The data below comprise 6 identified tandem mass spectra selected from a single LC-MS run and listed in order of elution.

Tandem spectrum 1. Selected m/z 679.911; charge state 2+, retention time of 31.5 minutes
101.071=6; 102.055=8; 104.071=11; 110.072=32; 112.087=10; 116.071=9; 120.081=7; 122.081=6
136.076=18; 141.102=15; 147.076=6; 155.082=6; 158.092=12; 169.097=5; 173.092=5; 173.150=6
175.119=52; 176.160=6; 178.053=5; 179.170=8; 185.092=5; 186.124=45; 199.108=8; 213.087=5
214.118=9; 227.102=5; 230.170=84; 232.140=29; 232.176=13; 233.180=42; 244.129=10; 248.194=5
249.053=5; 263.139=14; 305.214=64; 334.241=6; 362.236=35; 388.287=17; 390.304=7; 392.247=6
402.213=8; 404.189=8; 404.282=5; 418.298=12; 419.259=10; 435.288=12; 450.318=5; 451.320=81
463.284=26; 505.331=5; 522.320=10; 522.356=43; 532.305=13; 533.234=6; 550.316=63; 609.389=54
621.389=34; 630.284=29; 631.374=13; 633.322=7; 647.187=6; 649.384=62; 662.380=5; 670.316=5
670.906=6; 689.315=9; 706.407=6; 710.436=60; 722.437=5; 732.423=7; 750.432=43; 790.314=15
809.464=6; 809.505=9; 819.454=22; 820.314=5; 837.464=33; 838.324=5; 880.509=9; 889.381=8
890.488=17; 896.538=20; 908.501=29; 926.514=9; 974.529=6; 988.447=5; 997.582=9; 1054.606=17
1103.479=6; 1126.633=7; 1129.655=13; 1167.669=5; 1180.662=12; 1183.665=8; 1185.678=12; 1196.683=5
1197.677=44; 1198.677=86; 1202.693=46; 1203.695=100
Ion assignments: 451.32 y1 +K[TMTpro], 522.36 y2 +A, 609.39 y3 +S, 710.44 y4 +T, 809.51 y5 +V, 896.54 y6 +S, 997.58 y7 +T, 362.24 b1 +[TMTpro]-G, 463.28 b2 +T, 550.32 b3 +S, 649.38 b4 +V, 750.43 b5 +T, 837.46 b6 +S, 908.50 b7 +A, 505.33 y2-17, 532.31 b3-18, 631.37 b4-18, 732.42 b5-18, 819.45 b6-18, 890.49 b7-18, 334.24 a1, 435.29 a2, 522.32 a3, 621.39 a4, 722.44 a5, 809.46 a6, 880.51 a7, 670.91 prec-18^2, 305.21 cleaved tag
Top candidate: [TMTpro]-GTSVTSAK[TMTpro]
Confidence: firm
Other contenders: -
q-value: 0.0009 | Taxon: Homo sapiens | Order taken from the database: none

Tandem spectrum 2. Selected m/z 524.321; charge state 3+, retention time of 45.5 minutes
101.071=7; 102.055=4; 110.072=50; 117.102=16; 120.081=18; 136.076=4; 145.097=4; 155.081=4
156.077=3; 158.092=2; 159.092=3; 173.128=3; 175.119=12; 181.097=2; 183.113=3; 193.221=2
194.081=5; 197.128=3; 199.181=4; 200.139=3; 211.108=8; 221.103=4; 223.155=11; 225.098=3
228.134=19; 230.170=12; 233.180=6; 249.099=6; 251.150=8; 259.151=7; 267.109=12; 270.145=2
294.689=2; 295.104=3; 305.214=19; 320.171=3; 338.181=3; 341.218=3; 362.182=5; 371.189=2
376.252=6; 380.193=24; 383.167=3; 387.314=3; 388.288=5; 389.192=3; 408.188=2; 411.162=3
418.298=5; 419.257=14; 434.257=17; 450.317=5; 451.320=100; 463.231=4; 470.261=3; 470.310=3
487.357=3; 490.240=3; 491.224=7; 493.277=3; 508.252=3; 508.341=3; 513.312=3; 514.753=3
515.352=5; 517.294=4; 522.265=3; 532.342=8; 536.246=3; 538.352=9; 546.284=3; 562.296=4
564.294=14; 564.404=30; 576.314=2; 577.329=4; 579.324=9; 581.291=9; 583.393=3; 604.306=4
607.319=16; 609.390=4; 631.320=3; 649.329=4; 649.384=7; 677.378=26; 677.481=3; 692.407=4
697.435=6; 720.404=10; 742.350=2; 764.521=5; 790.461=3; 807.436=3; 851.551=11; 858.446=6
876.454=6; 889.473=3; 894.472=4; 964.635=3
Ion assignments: 451.32 y1 +K[TMTpro], 564.40 y2 +I, 764.52 y4 +SL, 851.55 y5 +S, 964.64 y6 +I, 228.13 b2 +VQ, 341.22 b3 +I, 470.26 b4 +E, 607.32 b5 +H, 720.40 b6 +I, 807.44 b7 +S, 894.47 b8 +S, 211.11 b2-17, 876.45 b8-18, 200.14 a2, 579.32 a5, 692.41 a6, 320.17 int HIS-18, 338.18 int HIS, 362.18 int IEH-18, 371.19 int QIE, 380.19 int IEH, 493.28 int IEHI, 508.25 int QIEH, 101.07 Q immonium, 102.06 E immonium, 110.07 H immonium, 305.21 cleaved tag
Top candidate: VQIEHISSLIK[TMTpro]
Confidence: firm
Other contenders: -
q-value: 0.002 | Taxon: Homo sapiens | Order taken from the database: V1-Q2

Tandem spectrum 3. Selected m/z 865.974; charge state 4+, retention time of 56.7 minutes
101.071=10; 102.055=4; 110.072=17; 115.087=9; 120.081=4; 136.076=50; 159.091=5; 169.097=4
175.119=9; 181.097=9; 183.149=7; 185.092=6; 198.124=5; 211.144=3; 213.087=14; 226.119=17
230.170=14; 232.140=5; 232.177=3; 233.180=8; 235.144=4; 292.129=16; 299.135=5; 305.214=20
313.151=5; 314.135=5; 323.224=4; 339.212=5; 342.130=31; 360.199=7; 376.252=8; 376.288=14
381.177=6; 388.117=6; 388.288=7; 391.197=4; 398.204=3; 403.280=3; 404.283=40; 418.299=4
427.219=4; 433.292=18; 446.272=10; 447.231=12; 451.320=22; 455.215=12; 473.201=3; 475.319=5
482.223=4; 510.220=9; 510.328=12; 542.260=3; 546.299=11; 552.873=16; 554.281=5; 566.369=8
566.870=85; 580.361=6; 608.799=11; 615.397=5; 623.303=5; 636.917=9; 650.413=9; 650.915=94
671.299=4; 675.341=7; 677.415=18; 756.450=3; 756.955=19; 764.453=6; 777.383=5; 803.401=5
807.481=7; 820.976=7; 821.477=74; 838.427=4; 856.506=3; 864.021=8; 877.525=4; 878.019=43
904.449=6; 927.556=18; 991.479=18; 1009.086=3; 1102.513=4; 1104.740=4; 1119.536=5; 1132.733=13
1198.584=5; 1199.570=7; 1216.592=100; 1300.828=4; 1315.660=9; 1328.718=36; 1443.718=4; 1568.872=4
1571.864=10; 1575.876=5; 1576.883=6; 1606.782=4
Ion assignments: 175.12 y1 +R, 232.14 y2 +G, 360.20 y4 +GA, 447.23 y5 +S, 546.30 y6 +V, 675.34 y7 +E, 803.40 y8 +Q, 904.45 y9 +T, 991.48 y10 +S, 1119.54 y11 +Q, 1216.59 y12 +P, 608.80 y12^2, 1315.66 y13 +V, 1443.72 y14 +Q, 1606.78 y15 +Y, 376.25 b1 +[TMTpro]-A, 433.29 b3^2 +GK[TMTpro], 510.33 b5^2 +PG, 1132.73 b6 +L, 566.87 b6^2, 615.40 b7^2 +P, 1300.83 b8 +A, 650.92 b8^2, 756.96 b10^2 +PD, 821.48 b11^2 +E, 878.02 b12^2 +L, 927.56 b13^2 +V, 1009.09 b14^2 +Y, 1102.51 y11-17, 1198.58 y12-18, 1199.57 y12-17, 1104.74 a6, 169.10 int PA, 183.15 int LP-28, 185.09 int PD-28, 198.12 int PQ-28, 211.14 int LP, 213.09 int PD, 226.12 int PQ, 292.13 int YQ, 313.15 int PQS, 342.13 int PDE, 381.18 int PAPD, 391.20 int VYQ, 455.22 int PDEL, 510.22 int PAPDE, 542.26 int PQSTQ, 554.28 int PDELV, 623.30 int PAPDEL, 671.30 int PQSTQE, 101.07 Q immonium, 102.06 E immonium, 136.08 Y immonium, 305.21 cleaved tag
Top candidate: [TMTpro]-AGK[TMTpro]PGLPAPDELVYQVPQSTQEVSGAGR as its M+1 isotope
Confidence: firm
Other contenders: -
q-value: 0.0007 | Taxon: Homo sapiens | Order taken from the database: G2-K3, P4-G5, P9-D10, G25-A26

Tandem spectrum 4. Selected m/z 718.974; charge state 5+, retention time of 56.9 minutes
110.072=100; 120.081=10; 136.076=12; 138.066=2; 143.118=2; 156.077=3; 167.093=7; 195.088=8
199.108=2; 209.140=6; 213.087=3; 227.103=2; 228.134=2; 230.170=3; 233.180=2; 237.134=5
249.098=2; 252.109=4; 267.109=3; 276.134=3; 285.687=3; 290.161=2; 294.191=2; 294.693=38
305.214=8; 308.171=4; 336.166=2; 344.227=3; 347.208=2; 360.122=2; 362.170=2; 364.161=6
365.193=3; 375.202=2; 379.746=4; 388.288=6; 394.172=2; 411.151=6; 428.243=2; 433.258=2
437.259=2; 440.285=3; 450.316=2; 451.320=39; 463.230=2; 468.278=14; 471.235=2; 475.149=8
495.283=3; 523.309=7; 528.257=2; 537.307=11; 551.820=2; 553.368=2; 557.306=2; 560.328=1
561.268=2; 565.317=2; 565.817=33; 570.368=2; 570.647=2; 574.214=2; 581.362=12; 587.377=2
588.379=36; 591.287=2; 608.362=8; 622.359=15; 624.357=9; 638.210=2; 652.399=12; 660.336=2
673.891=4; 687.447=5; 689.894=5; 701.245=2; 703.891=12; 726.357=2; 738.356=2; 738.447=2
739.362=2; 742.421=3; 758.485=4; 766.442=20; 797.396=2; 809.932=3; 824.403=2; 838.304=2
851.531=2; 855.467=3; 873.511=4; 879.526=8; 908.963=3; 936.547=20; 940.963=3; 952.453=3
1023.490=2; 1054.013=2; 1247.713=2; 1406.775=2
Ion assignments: 451.32 y1 +K[TMTpro], 588.38 y2 +H, 294.69 y2^2, 687.45 y3 +V, 344.23 y3^2, 758.49 y4 +A, 379.75 y4^2, 873.51 y5 +D, 437.26 y5^2, 560.33 y7^2 +FV, 1247.71 y9 +GA, 624.36 y9^2, 673.89 y10^2 +V, 742.42 y11^2 +H, 495.28 y11^3, 855.47 y13^2 +PE, 570.65 y13^3, 468.28 b1 +[TMTpro]-Y, 581.36 b2 +I, 652.40 b3 +A, 766.44 b4 +N, 879.53 b5 +L, 936.55 b6 +G, 537.31 b7^2 +H, 565.82 b8^2 +G, 622.36 b9^2 +L, 1406.78 b10 +Y, 703.89 b10^2, 809.93 b12^2 +PD, 940.96 b14^2 +M[Oxidation]D, 1054.01 b16^2 +PE, 824.40 b20^3, 570.37 y2-18, 551.82 y7-17^2, 557.31 b8-17^2, 440.29 a1, 553.37 a2, 738.45 a4, 851.53 a5, 167.09 int GH-28, 195.09 int GH, 199.11 int PE-28, 209.14 int HV-28, 213.09 int PD, 227.10 int PE, 228.13 int NL, 237.13 int HV, 249.10 int EH-18, 252.11 int GHG, 267.11 int EH, 276.13 int GAF, 308.17 int LGH, 360.12 int PDM[Oxidation], 362.17 int FVD, 364.16 int PEH, 365.19 int LGHG, 375.20 int VGAF, 463.23 int PEHV, 471.24 int HGLY, 475.15 int PDM[Oxidation]D, 591.29 int PEHVGA, 701.25 int PDM[Oxidation]DPE, 110.07 H immonium, 120.08 F immonium, 136.08 Y immonium, 305.21 cleaved tag
Top candidate: [TMTpro]-YIANLGHGLYPDM[Oxidation]DPEHVGAFVDAVHK[TMTpro] as its M+1 isotope
Confidence: firm
Other contenders: -
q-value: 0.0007 | Taxon: Homo sapiens | Order taken from the database: P11-D12, M13-D14, P15-E16, G19-A20, F21-V22

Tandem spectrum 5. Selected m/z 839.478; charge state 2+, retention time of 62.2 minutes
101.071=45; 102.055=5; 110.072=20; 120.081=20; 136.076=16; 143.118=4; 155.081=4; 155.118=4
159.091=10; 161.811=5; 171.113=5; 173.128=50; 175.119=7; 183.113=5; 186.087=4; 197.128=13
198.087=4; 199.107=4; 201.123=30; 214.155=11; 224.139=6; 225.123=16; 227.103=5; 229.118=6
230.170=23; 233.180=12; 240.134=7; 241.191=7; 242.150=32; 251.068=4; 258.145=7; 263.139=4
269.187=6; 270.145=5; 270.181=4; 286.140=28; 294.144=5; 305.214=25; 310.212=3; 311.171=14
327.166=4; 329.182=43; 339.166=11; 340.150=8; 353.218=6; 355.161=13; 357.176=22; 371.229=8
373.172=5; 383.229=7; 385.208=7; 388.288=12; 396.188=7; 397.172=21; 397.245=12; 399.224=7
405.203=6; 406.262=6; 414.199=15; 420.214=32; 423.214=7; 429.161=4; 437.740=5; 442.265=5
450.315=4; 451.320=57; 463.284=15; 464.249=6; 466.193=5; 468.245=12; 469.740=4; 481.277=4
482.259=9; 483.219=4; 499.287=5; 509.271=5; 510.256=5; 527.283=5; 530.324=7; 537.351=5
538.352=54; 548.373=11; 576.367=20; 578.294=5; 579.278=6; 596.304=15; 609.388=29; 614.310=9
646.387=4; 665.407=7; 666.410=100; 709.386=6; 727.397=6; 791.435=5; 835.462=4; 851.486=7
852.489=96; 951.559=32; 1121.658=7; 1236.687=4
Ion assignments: 451.32 y1 +K[TMTpro], 538.35 y2 +S, 609.39 y3 +A, 666.41 y4 +G, 852.49 y5 +W, 951.56 y6 +V, 1121.66 y8 +GL, 1236.69 y9 +D, 201.12 b2 +SI, 329.18 b3 +Q, 442.27 b4 +L, 614.31 b6 +DG, 727.40 b7 +L, 835.46 y5-17, 183.11 b2-18, 311.17 b3-18, 596.30 b6-18, 709.39 b7-18, 173.13 a2, 143.12 int GL-28, 171.11 int GL, 214.16 int IQ-28, 229.12 int LD, 242.15 int IQ, 270.18 int GLV, 286.14 int LDG, 357.18 int QLD, 385.21 int DGLV, 399.22 int LDGL, 414.20 int QLDG, 101.07 Q immonium, 159.09 W immonium, 305.21 cleaved tag
Top candidate: SIQLDGLVWGASK[TMTpro]
Confidence: firm
Other contenders: -
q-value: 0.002 | Taxon: Homo sapiens | Order taken from the database: S1-I2

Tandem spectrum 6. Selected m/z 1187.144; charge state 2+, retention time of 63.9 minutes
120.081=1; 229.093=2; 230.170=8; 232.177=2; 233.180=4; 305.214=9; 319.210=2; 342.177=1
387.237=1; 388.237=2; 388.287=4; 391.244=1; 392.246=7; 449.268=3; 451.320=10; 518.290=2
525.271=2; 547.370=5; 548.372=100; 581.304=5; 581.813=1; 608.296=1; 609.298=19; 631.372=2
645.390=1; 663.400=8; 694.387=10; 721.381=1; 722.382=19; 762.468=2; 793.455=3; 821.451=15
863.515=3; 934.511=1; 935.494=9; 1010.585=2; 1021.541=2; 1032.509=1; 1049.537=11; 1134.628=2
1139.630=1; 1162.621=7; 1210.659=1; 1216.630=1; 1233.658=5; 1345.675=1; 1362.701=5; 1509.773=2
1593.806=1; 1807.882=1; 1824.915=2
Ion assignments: 451.32 y1 +K[TMTpro], 548.37 y2 +P, 663.40 y3 +D, 762.47 y4 +V, 863.52 y5 +T, 1010.59 y6 +F, 1139.63 y7 +E, 1210.66 y8 +A, 392.25 b1 +[TMTpro]-S, 449.27 b2 +G, 609.30 b3 +C[Carbamidomethyl], 722.38 b4 +I, 821.45 b5 +V, 935.49 b6 +N, 1049.54 b7 +N, 1162.62 b8 +L, 1233.66 b9 +A, 1362.70 b10 +E, 1509.77 b11 +F, 1824.92 b14 +TVD, 645.39 y3-18, 1032.51 b7-17, 1216.63 b9-17, 1345.68 b10-17, 1807.88 b14-17, 581.30 a3, 694.39 a4, 793.46 a5, 1021.54 a7, 1134.63 a8, 229.09 int NN, 342.18 int NNL, 120.08 F immonium, 305.21 cleaved tag
Top candidate: [TMTpro]-SGC[Carbamidomethyl]IVNNLAEFTVDPK[TMTpro] as its M+1 isotope
Confidence: firm
Other contenders: -
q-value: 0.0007 | Taxon: Homo sapiens | Order taken from the database: none

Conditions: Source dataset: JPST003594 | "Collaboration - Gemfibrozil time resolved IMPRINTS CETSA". The biological source of the sample is Homo sapiens. Time-resolved IMPRINTS-CETSA (thermal shift proteomics) study of PC3 prostate cancer cells treated with 1 mM gemfibrozil, to find proteins whose thermal stability changes over time after treatment. DMSO control and four treatment times (30 min, 2 h, 6 h, 12 h) in three biological replicates were TMT16-multiplexed per heating temperature and fractionated before LC-MS. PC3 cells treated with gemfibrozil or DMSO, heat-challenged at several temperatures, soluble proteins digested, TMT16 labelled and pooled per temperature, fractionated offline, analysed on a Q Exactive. Conditions of this sample: strain: PC3; fraction: 12. Cleavage enzyme: trypsin. Recorded with HCD fragmentation (instrument: Q Exactive).